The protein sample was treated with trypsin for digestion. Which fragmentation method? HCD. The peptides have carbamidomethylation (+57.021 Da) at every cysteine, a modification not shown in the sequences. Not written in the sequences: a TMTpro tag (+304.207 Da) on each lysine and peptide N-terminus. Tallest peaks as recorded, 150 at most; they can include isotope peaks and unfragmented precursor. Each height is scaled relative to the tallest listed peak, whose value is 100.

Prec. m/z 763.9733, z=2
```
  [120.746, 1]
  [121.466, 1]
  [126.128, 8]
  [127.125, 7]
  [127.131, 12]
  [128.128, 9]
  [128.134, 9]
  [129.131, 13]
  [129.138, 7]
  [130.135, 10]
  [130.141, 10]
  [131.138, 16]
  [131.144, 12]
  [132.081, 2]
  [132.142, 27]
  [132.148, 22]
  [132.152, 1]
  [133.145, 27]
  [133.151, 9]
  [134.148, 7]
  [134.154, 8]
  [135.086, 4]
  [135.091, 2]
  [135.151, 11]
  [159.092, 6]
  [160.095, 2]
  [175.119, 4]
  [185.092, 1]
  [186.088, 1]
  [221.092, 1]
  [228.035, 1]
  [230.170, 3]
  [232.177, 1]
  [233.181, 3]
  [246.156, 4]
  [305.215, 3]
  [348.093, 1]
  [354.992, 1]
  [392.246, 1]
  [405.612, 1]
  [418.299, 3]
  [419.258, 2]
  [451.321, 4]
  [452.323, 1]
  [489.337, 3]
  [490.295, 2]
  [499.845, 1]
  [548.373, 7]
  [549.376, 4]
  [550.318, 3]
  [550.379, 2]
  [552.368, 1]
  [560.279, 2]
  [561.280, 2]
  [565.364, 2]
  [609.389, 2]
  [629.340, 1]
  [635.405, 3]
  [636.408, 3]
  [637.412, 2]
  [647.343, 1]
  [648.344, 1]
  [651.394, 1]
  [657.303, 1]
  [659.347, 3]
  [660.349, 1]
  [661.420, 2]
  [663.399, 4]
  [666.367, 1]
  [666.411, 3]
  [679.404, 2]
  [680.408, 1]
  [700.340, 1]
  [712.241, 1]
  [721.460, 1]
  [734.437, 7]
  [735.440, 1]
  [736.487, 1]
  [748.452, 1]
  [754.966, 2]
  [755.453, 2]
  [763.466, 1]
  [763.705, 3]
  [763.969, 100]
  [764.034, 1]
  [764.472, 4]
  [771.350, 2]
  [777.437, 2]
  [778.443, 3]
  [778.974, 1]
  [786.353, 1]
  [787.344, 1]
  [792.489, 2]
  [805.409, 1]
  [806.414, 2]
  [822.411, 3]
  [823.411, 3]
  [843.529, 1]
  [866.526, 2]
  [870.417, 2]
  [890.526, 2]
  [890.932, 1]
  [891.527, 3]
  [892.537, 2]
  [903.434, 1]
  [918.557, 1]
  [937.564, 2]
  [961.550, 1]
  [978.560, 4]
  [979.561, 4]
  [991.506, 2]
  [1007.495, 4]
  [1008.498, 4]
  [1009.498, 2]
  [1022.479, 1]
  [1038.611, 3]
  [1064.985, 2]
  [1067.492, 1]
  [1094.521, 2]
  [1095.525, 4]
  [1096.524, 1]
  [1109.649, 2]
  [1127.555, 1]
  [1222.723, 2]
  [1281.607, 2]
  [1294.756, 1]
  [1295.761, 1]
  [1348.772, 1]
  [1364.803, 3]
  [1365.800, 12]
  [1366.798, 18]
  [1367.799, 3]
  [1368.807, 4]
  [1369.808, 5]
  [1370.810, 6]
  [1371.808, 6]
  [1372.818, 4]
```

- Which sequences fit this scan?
  IATASIGGTK (firm, 99%)

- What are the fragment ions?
  reporter ion 126.128, reporter ion 127.125, reporter ion 127.131, reporter ion 128.128, reporter ion 128.134, reporter ion 129.131, reporter ion 129.138, reporter ion 130.135, reporter ion 130.141, reporter ion 131.138, reporter ion 131.144, reporter ion 132.142, reporter ion 132.148, reporter ion 132.152, reporter ion 133.145, reporter ion 133.151, reporter ion 134.148, reporter ion 134.154, reporter ion 135.151, cleaved tag 305.215, b1 418.299, y1 451.321, y1 isotope 452.323, b2 489.337, y2 552.368, y3 609.389, b4 661.420, y4 666.411, b5 748.452, precursor-H2O^2+ 754.966, precursor^2+ 763.969, precursor^2+ isotope 764.472, b6-H2O 843.529, y6 866.526, b7 918.557, y7 937.564, y8 1038.611, y9 1109.649